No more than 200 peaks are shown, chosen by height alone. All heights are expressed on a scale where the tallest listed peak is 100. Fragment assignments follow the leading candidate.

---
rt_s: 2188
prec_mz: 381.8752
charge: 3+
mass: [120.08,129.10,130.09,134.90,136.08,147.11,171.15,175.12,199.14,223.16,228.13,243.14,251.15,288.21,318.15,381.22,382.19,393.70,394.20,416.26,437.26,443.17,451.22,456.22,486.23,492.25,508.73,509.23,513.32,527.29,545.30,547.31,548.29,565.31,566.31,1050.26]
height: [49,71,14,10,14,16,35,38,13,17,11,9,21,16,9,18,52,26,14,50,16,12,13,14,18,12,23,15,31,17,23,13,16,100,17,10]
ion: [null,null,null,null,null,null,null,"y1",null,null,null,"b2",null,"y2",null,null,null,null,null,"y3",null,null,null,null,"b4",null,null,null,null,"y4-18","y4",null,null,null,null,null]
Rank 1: NKENLEQLR [highly likely, 85%]; NKENIEQLR [less likely, 15%]
Leucine and isoleucine cannot be told apart here.
Mods: none
Calculated mass: 1142.6044 Da
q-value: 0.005
Neutral mass: 1142.604 Da

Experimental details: Organism(s): Mus musculus. The protease here was trypsin. Mass spectrometer Orbitrap Exploris 480, fragmentation HCD.